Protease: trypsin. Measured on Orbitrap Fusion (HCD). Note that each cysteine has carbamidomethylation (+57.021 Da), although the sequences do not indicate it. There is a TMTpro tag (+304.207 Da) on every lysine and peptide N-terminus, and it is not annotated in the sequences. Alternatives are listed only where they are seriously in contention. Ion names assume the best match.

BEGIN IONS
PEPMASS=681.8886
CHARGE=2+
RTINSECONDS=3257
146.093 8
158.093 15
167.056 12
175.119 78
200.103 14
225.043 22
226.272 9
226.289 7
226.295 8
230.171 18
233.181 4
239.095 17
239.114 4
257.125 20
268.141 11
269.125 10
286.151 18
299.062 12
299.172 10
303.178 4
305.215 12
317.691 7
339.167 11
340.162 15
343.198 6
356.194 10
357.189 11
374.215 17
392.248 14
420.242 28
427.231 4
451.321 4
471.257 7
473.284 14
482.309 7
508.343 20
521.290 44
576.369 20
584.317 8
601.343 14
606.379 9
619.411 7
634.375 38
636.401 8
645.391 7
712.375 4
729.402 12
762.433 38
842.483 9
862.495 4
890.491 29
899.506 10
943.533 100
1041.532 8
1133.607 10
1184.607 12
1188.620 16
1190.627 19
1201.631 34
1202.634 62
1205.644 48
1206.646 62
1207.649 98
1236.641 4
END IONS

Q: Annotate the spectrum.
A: 175.119 = y(1) +R, 303.178 = y(2) +Q, 374.215 = y(3) +A, 473.284 = y(4) +V, 601.343 = y(5) +Q, 729.402 = y(6) +Q, 842.483 = y(7) +I, 943.533 = y(8) +T, 420.242 = b(1) +D, 521.290 = b(2) +T, 634.375 = b(3) +I, 762.433 = b(4) +Q, 890.491 = b(5) +Q, 158.093 = y(1)-NH3, 286.151 = y(2)-NH3, 357.189 = y(3)-NH3, 584.317 = y(5)-NH3, 712.375 = y(6)-NH3, 392.248 = a(1), 606.379 = a(3), 862.495 = a(5), 200.103 = int. AQ, 257.125 = int. QQ, 299.172 = int. QVA, 343.198 = int. TIQ, 356.194 = int. QQV, 427.231 = int. QQVA, 471.257 = int. TIQQ, 305.215 = whole tag

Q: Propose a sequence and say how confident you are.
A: DTIQQVAQR
P(correct): 99%

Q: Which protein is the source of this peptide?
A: Oxidation resistance protein 1 (Oxr1, Q4V8B0), residues 512 to 520.